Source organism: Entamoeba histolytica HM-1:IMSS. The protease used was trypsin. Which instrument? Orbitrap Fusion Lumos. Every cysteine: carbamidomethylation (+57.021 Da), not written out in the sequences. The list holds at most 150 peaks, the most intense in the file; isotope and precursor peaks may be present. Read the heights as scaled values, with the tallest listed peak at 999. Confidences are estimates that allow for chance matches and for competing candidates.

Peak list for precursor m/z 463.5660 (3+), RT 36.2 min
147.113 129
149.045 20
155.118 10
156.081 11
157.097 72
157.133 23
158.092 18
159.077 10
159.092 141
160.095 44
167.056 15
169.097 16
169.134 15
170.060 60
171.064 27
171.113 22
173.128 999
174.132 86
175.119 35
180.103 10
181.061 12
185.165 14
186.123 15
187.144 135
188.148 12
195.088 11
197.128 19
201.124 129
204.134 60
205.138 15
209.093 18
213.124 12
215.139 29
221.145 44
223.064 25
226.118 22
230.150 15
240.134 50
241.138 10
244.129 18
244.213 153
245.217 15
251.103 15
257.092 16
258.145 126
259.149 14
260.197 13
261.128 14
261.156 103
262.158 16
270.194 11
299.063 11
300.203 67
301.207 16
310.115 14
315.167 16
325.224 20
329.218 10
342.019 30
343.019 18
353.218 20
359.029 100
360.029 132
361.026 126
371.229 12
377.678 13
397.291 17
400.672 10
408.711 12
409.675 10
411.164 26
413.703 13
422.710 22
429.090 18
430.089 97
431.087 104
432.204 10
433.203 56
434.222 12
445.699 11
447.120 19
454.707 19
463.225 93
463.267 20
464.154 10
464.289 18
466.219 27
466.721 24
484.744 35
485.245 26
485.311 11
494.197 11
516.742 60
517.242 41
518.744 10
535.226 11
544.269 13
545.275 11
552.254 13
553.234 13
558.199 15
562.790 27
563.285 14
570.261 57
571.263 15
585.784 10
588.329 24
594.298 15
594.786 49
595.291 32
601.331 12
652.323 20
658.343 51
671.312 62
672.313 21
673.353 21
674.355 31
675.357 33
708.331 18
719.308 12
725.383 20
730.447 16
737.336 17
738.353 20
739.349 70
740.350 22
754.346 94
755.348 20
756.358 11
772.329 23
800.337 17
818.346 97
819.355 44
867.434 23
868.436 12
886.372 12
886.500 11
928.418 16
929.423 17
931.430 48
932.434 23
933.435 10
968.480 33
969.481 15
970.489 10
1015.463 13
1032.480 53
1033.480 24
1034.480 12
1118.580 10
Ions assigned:
  147.113 y1
  261.156 y2
  433.203 y4
  570.261 y5
  671.312 y6
  818.346 y7
  409.675 y7²⁺
  931.430 y8
  466.219 y8²⁺
  1032.480 y9
  516.742 y9²⁺
  594.786 y11²⁺
  201.124 b2
  258.145 b3
  244.129 y2-NH3
  552.254 y5-H2O
  553.234 y5-NH3
  754.346 y7-CH4SO
  800.337 y7-H2O
  377.678 y7-CH4SO²⁺
  400.672 y7-H2O²⁺
  867.434 y8-CH4SO
  434.222 y8-CH4SO²⁺
  968.480 y9-CH4SO
  484.744 y9-CH4SO²⁺
  562.790 y11-CH4SO²⁺
  585.784 y11-H2O²⁺
  240.134 b3-H2O
  173.128 a2
  230.150 a3
  157.097 internal GV
  171.113 internal IG
  187.144 internal TI-CO
  195.088 internal HG
  197.128 internal TI-H2O
  215.139 internal TI
  261.128 internal IM[+15.9949]
  310.115 internal HGD
  371.229 internal IGVT
  411.164 internal THGD
  463.225 internal TIM[+15.9949]T
  174.132 a2 13C
  188.148 internal TI-CO 13C
  241.138 b3-H2O 13C
  259.149 b3 13C
  262.158 y2 13C
  466.721 y8²⁺ 13C
  485.245 y9-CH4SO²⁺ 13C
  517.242 y9²⁺ 13C
  571.263 y5 13C
  595.291 y11²⁺ 13C
  672.313 y6 13C
  755.348 y7-CH4SO 13C
  756.358 y7-CH4SO 13C2
  819.355 y7 13C
  868.436 y8-CH4SO 13C
  932.434 y8 13C
  933.435 y8 13C2
  969.481 y9-CH4SO 13C
  970.489 y9-CH4SO 13C2
  1033.480 y9 13C
  1034.480 y9 13C2
Proposed peptide: SIGVTIM[+15.9949]THGDNK (very high)
Mods: oxidation on M7 | Calculated mass: 1387.6766 Da | Explained intensity: 57% | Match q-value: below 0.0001 | Protein: Proline--tRNA ligase (EHI_040400, C4M2G9) | Location: 300-312 | Taxon: Entamoeba histolytica | Precursor neutral mass: 1387.676 Da